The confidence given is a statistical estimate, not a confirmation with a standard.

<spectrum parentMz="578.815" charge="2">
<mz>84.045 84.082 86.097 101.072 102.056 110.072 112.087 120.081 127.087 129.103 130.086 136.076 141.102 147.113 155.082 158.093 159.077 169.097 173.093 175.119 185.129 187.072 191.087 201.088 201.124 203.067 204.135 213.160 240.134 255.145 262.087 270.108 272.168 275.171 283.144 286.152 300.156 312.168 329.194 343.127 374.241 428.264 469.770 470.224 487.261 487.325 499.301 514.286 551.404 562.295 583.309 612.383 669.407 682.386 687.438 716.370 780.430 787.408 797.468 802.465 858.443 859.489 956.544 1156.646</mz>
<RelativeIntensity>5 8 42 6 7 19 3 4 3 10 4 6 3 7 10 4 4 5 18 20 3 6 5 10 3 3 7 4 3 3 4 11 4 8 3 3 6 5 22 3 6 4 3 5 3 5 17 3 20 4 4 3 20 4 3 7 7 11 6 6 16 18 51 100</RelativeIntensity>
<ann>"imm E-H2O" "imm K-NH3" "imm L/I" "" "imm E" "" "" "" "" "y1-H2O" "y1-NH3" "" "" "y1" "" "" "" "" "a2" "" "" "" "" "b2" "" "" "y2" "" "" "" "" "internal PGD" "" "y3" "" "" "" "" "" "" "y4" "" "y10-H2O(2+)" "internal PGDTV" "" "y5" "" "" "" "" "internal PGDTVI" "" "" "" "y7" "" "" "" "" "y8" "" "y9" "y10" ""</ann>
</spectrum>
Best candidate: AEPGDTVIVAGK (prob. 99%)
Elemental formula: C50H85N13O18 | Calculated mass: 1155.6136 Da | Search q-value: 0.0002 | Protein match: UDP-N-acetylmuramoyl-L-alanyl-D-glutamate--2,6-diaminopimelate ligase (murE, A0ABY3ZAI1) | Position in protein: 521-532 | Taxon: Streptomyces rimosus | Measured neutral mass: 1155.615 Da | Order taken from the database: A1-E2, T6-V7

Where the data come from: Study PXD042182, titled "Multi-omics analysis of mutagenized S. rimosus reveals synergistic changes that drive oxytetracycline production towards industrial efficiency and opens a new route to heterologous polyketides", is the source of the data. This one is from Streptomyces rimosus subsp. rimosus. Conditions of this sample: material: cells. Protein digestion was performed with trypsin. The mass spectrometer was Q Exactive HF. Where isotope peaks gave a fragment's charge, it was converted to its singly charged m/z.